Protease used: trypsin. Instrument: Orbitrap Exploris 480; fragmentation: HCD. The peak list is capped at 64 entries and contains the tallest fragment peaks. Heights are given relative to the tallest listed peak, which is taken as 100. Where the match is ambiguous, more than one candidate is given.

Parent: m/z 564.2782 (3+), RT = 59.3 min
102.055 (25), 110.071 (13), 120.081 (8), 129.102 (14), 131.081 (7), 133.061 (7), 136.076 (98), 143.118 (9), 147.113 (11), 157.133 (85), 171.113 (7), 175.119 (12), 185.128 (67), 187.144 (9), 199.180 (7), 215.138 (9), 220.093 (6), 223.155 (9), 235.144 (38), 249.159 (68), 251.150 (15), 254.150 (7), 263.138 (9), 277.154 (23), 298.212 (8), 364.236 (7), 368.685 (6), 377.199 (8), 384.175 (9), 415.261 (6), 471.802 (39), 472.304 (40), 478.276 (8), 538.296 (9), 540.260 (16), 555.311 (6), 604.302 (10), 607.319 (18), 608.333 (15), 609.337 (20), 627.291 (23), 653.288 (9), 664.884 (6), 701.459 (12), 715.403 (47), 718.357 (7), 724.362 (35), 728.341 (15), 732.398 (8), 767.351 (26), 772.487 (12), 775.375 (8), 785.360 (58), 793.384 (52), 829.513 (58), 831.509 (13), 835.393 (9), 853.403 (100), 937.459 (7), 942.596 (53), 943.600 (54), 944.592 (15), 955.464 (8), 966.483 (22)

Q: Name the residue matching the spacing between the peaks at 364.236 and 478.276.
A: That is a gap of 114.040, so it matches asparagine (N) (residue mass 114.043).

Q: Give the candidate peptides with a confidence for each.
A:
1) HILNEEGLGTSYMAR (very high, 99%)

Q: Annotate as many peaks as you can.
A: y1 at 175.119, y3 at 377.199, y4 at 540.260, y5 at 627.291, y6 at 728.341, y7 at 785.360, y9 at 955.464, b2 at 251.150, b3 at 364.236, b4 at 478.276, b5 at 607.319, b6++ at 368.685, b7 at 793.384, y7-H2O at 767.351, y7-H2O++ at 384.175, y9-H2O at 937.459, b6-H2O at 718.357, b7-H2O at 775.375, a2 at 223.155, Imm-E at 102.055, Imm-H at 110.071, Imm-Y at 136.076
Probable second peptide in the scan: AILGAALELKK, 2+, precursor 563.86. Ions: y1 at 147.113, b2 at 185.128, b3 at 298.212, y6 at 701.459, y7 at 772.487, y8 at 829.513, y9 at 942.596